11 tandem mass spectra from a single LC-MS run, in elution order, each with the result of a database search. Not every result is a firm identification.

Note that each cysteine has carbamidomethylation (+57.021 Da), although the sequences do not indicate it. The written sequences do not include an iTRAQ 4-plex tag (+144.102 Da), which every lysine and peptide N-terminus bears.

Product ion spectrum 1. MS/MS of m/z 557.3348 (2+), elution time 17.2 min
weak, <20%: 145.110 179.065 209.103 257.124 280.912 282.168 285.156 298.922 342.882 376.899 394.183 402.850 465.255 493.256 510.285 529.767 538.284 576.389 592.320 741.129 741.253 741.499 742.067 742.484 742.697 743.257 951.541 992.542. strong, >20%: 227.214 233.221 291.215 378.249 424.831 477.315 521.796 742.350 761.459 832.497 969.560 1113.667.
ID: HAGQVVSK, probability 99%
Cleavages seen: 6 of 7
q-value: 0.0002
Protein match: DNA-binding response regulator in two-component regulatory system with CpxA (ompR, A0A1D3FZ44)
Matched peaks: 145.110: tag ion, 257.124: int. AGQ, 282.168: b1, 285.156: int. GQV, 291.215: y1, 378.249: y2, 477.315: y3, 538.284: b4, 576.389: y4, 761.459: y6, 832.497: y7, 1113.667: precursor

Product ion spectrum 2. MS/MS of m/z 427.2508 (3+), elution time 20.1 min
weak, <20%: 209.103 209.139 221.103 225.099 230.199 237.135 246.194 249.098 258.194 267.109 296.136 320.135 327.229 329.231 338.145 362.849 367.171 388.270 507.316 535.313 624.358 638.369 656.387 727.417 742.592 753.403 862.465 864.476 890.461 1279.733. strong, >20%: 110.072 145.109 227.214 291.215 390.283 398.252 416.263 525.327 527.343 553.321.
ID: IASHAEHVK, probability 99%
Cleavages seen: 8 of 8
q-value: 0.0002
Matched peaks: 110.072: H immonium, 145.109: tag ion, 209.103: int. HA, 209.139: int. HV-CO, 225.099: int. SH, 230.199: a1, 237.135: int. HV, 249.098: int. EH-H2O, 258.194: b1, 267.109: int. EH, 291.215: y1, 296.136: int. ASH, 320.135: int. HAE-H2O, 329.231: b2, 338.145: int. HAE, 367.171: int. ASHA, 388.270: a3, 390.283: y2, 398.252: b3-H2O, 416.263: b3, 525.327: a4, 527.343: y3, 535.313: b4-H2O, 553.321: b4, 624.358: b5, 638.369: y4-H2O, 656.387: y4, 727.417: y5, 753.403: b6, 862.465: a7, 864.476: y6, 890.461: b7, 1279.733: precursor

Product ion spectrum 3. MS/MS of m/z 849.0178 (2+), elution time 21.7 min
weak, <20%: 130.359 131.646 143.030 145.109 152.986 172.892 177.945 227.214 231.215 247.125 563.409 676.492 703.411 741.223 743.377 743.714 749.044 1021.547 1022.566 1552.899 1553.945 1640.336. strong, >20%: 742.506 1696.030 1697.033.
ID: KVSSSEDLKK, probability 60%
Matched peaks: 145.109: tag ion, 563.409: y2, 676.492: y3, 1021.547: b7, 1697.033: precursor

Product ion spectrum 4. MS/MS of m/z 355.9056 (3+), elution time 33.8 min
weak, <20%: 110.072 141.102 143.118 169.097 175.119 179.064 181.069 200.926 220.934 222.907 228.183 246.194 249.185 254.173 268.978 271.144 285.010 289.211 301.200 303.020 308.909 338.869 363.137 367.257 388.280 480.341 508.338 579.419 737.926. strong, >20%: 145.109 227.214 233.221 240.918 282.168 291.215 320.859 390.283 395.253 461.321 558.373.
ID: HLIPAVK, probability 99%
Cleavages seen: 6 of 6
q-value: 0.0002
Matched peaks: 110.072: H immonium, 141.102: int. PA-CO, 145.109: tag ion, 169.097: int. PA, 254.173: a1, 282.168: b1, 291.215: y1, 367.257: a2, 390.283: y2, 395.253: b2, 461.321: y3, 480.341: a3, 508.338: b3, 558.373: y4

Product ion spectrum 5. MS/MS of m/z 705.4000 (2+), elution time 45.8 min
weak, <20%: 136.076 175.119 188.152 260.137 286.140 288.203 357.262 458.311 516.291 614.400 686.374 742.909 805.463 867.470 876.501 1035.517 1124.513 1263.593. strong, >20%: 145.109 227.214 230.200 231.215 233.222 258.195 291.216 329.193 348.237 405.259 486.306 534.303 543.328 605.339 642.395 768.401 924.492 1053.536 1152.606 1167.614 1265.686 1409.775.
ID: IVEGVYAEGGK, probability 99%
Cleavages seen: 10 of 10
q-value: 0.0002
Matched peaks: 136.076: Y immonium, 145.109: tag ion, 230.200: a1, 258.195: b1, 286.140: int. VEG, 291.216: y1, 348.237: y2, 357.262: b2, 405.259: y3, 458.311: a3, 486.306: b3, 516.291: y4-H2O, 534.303: y4, 543.328: b4, 605.339: y5, 614.400: a5, 642.395: b5, 768.401: y6, 805.463: b6, 867.470: y7, 876.501: b7, 924.492: y8, 1035.517: y9-H2O, 1053.536: y9, 1152.606: y10

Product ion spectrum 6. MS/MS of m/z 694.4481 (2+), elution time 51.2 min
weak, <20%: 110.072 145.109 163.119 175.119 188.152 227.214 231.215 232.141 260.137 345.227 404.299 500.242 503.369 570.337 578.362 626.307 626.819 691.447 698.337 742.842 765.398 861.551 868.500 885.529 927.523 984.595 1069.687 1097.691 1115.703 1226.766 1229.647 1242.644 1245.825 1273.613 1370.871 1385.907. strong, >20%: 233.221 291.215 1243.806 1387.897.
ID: RLQTLEVLK, probability 90%
Cleavages seen: 3 of 8
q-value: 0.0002
Protein match: Peptidyl-prolyl cis-trans isomerase (E8M63_09010, A0A1D3EJ92)
Matched peaks: 145.109: tag ion, 291.215: y1, 404.299: y2, 503.369: y3, 868.500: b6-NH3, 885.529: b6, 984.595: b7, 1069.687: a8, 1097.691: b8

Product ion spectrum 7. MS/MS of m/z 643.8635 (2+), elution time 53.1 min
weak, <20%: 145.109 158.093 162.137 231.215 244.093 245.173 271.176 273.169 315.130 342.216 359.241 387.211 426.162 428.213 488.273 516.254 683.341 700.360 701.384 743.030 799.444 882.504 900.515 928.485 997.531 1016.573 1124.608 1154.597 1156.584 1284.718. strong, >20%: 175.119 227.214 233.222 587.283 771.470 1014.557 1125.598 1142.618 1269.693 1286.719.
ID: QNEALVEALR, probability 99%
Cleavages seen: 6 of 9
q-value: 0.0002
Matched peaks: 145.109: tag ion, 158.093: y1-NH3, 175.119: y1, 245.173: a1, 271.176: y2-NH3, 273.169: b1, 315.130: int. NEA, 342.216: y3-NH3, 359.241: y3, 387.211: b2, 428.213: int. NEAL, 516.254: b3, 771.470: y7, 799.444: b6, 882.504: y8-H2O, 900.515: y8, 928.485: b7, 997.531: y9-NH3, 1014.557: y9, 1286.719: precursor

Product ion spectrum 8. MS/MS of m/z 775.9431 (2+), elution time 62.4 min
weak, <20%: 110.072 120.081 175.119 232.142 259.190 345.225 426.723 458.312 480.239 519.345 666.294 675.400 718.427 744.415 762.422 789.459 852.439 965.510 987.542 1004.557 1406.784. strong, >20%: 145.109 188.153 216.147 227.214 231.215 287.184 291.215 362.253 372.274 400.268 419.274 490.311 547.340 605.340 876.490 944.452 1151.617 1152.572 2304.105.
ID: AALFQSAIDAGAK, probability 99%
Cleavages seen: 12 of 12
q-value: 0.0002
Protein match: 1-acyl-sn-glycerol-3-phosphate acyltransferase (plsC, Q59601)
Matched peaks: 120.081: F immonium, 145.109: tag ion, 188.153: a1, 216.147: b1, 259.190: a2, 287.184: b2, 291.215: y1, 345.225: y2-NH3, 362.253: y2, 372.274: a3, 400.268: b3, 419.274: y3, 490.311: y4, 519.345: a4, 547.340: b4, 605.340: y5, 675.400: b5, 718.427: y6, 744.415: b6-H2O, 762.422: b6, 789.459: y7, 876.490: y8, 1004.557: y9, 1151.617: y10

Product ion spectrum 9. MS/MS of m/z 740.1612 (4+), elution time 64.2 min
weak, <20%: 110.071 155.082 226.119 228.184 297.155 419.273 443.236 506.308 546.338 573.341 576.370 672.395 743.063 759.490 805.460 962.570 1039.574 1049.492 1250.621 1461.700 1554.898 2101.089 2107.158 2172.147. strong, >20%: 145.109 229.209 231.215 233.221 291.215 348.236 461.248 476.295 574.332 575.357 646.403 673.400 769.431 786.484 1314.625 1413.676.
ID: TASGIVLPGAAAEKPDM(ox)GEVIAVGAGK, probability 90%
Cleavages seen: 12 of 26
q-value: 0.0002
Protein match: Co-chaperonin GroES (groES, P77913)
Matched peaks: 145.109: tag ion, 155.082: int. PG, 226.119: int. PGA, 291.215: y1, 297.155: int. PGAA, 348.236: y2, 419.273: y3, 443.236: b4-H2O, 461.248: b4, 476.295: y4, 546.338: a5, 574.332: b5, 575.357: y5, 646.403: y6, 673.400: b6, 759.490: y7, 786.484: b7, 1554.898: b14, 2172.147: y20

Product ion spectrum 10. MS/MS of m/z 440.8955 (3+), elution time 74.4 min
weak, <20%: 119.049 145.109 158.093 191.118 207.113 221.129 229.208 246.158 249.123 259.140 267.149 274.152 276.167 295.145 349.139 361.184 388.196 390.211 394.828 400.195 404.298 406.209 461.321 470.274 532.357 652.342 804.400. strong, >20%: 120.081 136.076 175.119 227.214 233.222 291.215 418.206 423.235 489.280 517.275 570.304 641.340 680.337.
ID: ESGVYAFFTR, probability 99%
Cleavages seen: 9 of 9
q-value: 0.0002
Protein match: Serine/threonine transporter SstT (sstT, Q5F5G9)
Matched peaks: 120.081: F immonium, 136.076: Y immonium, 145.109: tag ion, 158.093: y1-NH3, 175.119: y1, 221.129: int. FT-CO, 246.158: a1, 249.123: int. FT, 259.140: y2-NH3, 267.149: int. FF-CO, 274.152: b1, 276.167: y2, 295.145: int. FF, 361.184: b2, 390.211: a3, 400.195: b3-H2O, 406.209: y3-NH3, 418.206: b3, 423.235: y3, 489.280: a4, 517.275: b4, 570.304: y4, 641.340: y5, 652.342: a5, 680.337: b5, 804.400: y6

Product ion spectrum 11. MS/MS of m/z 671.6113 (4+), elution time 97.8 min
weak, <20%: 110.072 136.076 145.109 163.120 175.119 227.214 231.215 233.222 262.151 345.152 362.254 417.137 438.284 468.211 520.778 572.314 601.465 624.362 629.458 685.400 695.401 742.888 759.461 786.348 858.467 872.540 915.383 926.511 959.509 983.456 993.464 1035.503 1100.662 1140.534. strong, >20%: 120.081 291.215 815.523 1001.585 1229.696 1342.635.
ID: VKDQIEVELGSTISGSRPTFTM, probability 90%
Cleavages seen: 6 of 21
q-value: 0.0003
Protein match: Pilus assembly protein PilZ (E8M63_00705, A0A1D3E8D6)
Matched peaks: 120.081: F immonium, 145.109: tag ion, 759.461: b4, 872.540: b5, 983.456: y9, 1001.585: b6, 1100.662: b7, 1229.696: b8
Probable co-eluting peptide: KLVADMFETMYESR (3+, m/z 670.01): 175.119: y1, 262.151: y2, 629.458: b3, 786.348: y6, 815.523: b5, 915.383: y7

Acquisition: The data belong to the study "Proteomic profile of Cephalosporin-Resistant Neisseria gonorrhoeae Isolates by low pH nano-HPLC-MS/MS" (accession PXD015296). Taxon: Neisseria gonorrhoeae. Experimental condition: material: cells; medium: GC agar; time: 20 h growth; extract: whole-cell lysate, tryptic peptides; itraq channels: reference strain ATCC 49226 (114) and three cephalosporin-resistant clinical isolates (115, 116, 117). enzyme=trypsin. Instrument of acquisition: Q Exactive.